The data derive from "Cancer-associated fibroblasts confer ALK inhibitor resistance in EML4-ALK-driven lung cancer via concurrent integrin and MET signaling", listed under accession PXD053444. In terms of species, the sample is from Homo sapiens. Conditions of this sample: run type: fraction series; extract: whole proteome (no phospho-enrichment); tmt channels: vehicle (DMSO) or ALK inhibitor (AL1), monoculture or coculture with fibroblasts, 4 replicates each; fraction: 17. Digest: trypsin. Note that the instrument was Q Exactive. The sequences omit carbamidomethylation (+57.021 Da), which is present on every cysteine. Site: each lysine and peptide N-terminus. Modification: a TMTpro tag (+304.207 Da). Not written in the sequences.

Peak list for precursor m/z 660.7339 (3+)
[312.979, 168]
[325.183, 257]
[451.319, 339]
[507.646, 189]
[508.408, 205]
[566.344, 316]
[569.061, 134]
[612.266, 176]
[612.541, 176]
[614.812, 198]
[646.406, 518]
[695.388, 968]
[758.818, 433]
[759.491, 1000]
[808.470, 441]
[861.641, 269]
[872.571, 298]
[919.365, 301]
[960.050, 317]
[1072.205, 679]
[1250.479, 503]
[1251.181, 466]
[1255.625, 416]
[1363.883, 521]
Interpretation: DLILLGATAIEDK
Confidence: 99%
Modified residues: only the fixed ones
From protein: Phospholipid-transporting ATPase IC (ATP8B1, O43520)
Location: 697-709
Organism: Homo sapiens
Order taken from the database: D1-I3, G6-A9
Explained peaks: 451.319 -> y1, 566.344 -> y2, 646.406 -> b3, 695.388 -> y3, 759.491 -> b4, 808.470 -> y4, 872.571 -> b5